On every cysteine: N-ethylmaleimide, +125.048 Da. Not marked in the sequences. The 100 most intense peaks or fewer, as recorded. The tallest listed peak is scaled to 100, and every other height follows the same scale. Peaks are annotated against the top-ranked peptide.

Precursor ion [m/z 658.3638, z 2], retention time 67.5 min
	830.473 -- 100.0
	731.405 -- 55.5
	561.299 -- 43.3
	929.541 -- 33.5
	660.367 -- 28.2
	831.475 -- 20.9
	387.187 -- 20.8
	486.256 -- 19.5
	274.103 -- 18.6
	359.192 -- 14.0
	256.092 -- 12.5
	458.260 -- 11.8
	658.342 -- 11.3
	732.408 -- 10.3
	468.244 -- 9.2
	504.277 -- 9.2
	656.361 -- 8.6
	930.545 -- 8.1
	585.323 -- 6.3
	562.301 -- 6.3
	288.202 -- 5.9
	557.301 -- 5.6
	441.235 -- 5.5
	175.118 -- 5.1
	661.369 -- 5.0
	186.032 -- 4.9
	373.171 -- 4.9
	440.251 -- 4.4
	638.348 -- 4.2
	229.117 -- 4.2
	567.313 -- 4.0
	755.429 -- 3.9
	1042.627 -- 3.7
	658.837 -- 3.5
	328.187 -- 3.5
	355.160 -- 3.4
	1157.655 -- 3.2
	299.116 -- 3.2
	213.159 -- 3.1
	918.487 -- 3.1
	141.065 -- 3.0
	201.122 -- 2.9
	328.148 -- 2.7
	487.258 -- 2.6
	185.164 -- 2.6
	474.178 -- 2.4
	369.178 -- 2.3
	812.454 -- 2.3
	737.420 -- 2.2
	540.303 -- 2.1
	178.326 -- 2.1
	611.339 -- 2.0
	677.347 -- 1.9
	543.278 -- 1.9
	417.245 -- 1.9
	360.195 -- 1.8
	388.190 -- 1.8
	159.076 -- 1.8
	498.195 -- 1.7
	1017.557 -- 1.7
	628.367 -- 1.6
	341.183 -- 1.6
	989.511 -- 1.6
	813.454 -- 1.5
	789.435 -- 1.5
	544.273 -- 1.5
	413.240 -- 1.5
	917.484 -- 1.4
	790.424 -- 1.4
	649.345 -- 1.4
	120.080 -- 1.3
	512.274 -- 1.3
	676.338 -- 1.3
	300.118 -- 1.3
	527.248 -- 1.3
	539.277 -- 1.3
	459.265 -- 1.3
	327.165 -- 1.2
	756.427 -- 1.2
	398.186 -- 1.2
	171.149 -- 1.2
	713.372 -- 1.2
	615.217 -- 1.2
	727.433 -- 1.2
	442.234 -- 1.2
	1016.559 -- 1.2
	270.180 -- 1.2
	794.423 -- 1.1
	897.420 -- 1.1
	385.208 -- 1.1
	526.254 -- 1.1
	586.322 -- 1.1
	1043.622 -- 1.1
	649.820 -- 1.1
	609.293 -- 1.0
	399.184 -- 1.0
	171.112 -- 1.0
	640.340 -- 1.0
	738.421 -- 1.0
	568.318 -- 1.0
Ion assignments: [(175.118, "y1"), (288.202, "y2"), (417.245, "y3"), (504.277, "y4"), (561.299, "y5"), (660.367, "y6"), (731.405, "y7"), (830.473, "y8"), (929.541, "y9"), (1042.627, "y10"), (1157.655, "y11"), (159.076, "b2"), (274.103, "b3"), (387.187, "b4"), (486.256, "b5"), (585.323, "b6"), (656.361, "b7"), (755.429, "b8"), (812.454, "b9"), (544.273, "y5-NH3"), (141.065, "b2-H2O"), (256.092, "b3-H2O"), (369.178, "b4-H2O"), (468.244, "b5-H2O"), (567.313, "b6-H2O"), (638.348, "b7-H2O"), (737.420, "b8-H2O"), (359.192, "a4"), (458.260, "a5"), (628.367, "a7"), (727.433, "a8"), (171.112, "int(VA)"), (185.164, "int(LV-CO)"), (201.122, "int(DL-CO)"), (213.159, "int(LV)"), (229.117, "int(DL)"), (270.180, "int(VVA)"), (328.187, "int(DLV)"), (373.171, "int(VGSE)"), (360.195, "a4 iso1"), (388.190, "b4 iso1"), (459.265, "a5 iso1"), (487.258, "b5 iso1"), (562.301, "y5 iso1"), (568.318, "b6-H2O iso1"), (586.322, "b6 iso1"), (661.369, "y6 iso1"), (732.408, "y7 iso1"), (738.421, "b8-H2O iso1"), (756.427, "b8 iso1"), (813.454, "b9 iso1"), (831.475, "y8 iso1"), (930.545, "y9 iso1"), (1043.622, "y10 iso1")]
Candidate: GTDLVVAVGSELR
Confidence: high
Runners-up: none
Precursor mass error: -1.0 ppm
Intensity explained: 84%

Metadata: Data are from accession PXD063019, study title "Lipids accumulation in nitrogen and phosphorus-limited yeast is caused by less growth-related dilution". Species listed for the study: Yarrowia lipolytica and Rhodotorula toruloides. Sample details: strain: IFO0880; material: cells; method: label-free data-dependent acquisition, Orbitrap Fusion Lumos. Proteins were cut into peptides with trypsin. The technique used to fragment the peptides was HCD.